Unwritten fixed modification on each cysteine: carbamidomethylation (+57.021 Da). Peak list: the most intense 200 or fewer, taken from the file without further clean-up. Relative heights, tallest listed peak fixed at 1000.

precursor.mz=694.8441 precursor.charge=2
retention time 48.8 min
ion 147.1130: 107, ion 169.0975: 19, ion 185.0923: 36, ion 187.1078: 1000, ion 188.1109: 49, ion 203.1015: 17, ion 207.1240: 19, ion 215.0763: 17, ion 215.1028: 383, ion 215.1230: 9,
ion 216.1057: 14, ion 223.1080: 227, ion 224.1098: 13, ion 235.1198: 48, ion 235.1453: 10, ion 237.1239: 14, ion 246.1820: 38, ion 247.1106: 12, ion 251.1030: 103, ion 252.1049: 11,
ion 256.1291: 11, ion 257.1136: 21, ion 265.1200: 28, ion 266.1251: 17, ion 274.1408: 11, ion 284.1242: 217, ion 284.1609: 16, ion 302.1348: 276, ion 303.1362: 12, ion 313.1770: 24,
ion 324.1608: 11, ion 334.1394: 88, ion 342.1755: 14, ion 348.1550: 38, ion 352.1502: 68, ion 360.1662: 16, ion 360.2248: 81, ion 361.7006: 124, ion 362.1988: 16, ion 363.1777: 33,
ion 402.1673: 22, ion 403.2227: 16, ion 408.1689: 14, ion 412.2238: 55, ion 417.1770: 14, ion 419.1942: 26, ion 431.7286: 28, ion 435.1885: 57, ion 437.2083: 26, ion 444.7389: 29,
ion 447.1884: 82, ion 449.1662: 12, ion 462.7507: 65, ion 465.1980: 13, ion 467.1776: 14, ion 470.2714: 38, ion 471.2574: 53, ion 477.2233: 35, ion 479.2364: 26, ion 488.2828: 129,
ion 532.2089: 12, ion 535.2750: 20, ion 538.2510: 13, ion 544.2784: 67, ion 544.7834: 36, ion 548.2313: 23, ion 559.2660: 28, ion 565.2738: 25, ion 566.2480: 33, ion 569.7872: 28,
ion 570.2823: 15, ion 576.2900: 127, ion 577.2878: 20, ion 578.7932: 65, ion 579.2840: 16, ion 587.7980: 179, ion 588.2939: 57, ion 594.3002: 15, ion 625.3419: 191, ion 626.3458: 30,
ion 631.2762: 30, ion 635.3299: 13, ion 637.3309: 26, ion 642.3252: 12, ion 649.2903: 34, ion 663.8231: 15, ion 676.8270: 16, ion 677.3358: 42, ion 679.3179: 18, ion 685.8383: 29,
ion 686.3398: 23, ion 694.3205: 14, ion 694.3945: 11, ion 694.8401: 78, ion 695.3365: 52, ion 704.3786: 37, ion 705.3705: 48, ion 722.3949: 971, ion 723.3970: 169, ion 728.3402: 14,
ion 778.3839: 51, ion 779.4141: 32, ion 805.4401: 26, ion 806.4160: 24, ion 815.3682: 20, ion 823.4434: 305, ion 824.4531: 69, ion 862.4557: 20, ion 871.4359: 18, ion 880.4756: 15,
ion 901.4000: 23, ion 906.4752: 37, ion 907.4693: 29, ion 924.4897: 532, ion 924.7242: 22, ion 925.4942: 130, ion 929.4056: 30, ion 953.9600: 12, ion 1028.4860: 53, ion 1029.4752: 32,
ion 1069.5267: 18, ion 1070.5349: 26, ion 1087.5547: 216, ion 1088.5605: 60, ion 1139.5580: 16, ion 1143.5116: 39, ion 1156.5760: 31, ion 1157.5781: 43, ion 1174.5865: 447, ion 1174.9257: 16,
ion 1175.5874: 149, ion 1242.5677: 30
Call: DVSYTTPHQNVK 99%
PTMs: none
Formula: C60H93N17O21
Error: +0.3 ppm
Intensity explained: 86%
Backbone bonds with an ion: 11 of 11
Species: Ramazzottius varieornatus
Stretches of unproven order: none
Fragment matches: 147.1130 y1 | 185.0923 internal TT-H2O | 187.1078 a2 | 188.1109 a2 isotope | 203.1015 internal TT | 207.1240 internal PH-CO | 215.1028 b2 | 216.1057 b2 isotope | 223.1080 internal SY-CO | 224.1098 internal SY-CO isotope | 235.1198 internal PH | 237.1239 internal YT-CO | 246.1820 y2 | 251.1030 internal SY | 252.1049 internal SY isotope | 265.1200 internal YT | 266.1251 internal HQ | 274.1408 a3 | 284.1242 b3-H2O | 302.1348 b3 | 303.1362 b3 isotope | 334.1394 internal SYT-H2O | 342.1755 internal QNV | 352.1502 internal SYT | 360.2248 y3 | 361.7006 y6++ | 362.1988 y6++ isotope | 363.1777 internal PHQ | 403.2227 y7-H2O++ | 412.2238 y7++ | 447.1884 b4-H2O | 462.7507 y8++ | 465.1980 b4 | 470.2714 y4-H2O | 471.2574 y4-NH3 | 477.2233 internal PHQN | 479.2364 internal HQNV | 488.2828 y4 | 535.2750 y9-H2O++ | 538.2510 a5 | 544.2784 y9++ | 544.7834 y9++ isotope | 548.2313 b5-H2O | 566.2480 b5 | 576.2900 internal PHQNV | 577.2878 internal PHQNV isotope | 578.7932 y10-H2O++ | 579.2840 y10-NH3++ | 587.7980 y10++ | 625.3419 y5 | 626.3458 y5 isotope | 637.3309 y11++ | 685.8383 parent-H2O++ | 686.3398 parent-H2O++ isotope | 694.8401 parent++ | 695.3365 parent++ isotope | 705.3705 y6-NH3 | 722.3949 y6 | 723.3970 y6 isotope | 805.4401 y7-H2O | 806.4160 y7-NH3 | 823.4434 y7 | 824.4531 y7 isotope | 901.4000 b8 | 906.4752 y8-H2O | 924.4897 y8 | 925.4942 y8 isotope | 1070.5349 y9-NH3 | 1087.5547 y9 | 1088.5605 y9 isotope | 1143.5116 b10 | 1156.5760 y10-H2O | 1157.5781 y10-H2O isotope | 1174.5865 y10 | 1175.5874 y10 isotope | 1242.5677 b11

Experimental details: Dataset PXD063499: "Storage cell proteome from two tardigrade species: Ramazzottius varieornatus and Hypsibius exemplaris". The study's record names Ramazzottius varieornatus and Hypsibius exemplaris. Storage cells from 100 starved adults per replicate isolated in HBSS, filtered (35 µm), processed with iST kit (lysis, trypsin digestion); nanoLC C18 120 min gradient, Orbitrap Exploris 480 with FAIMS (CV -45/-60), DDA HCD. The sample: material: storage cells; treatment: starved 48 h. The peptides come from proteins digested with trypsin. The instrument was Orbitrap Exploris 480, and the fragmentation method was HCD.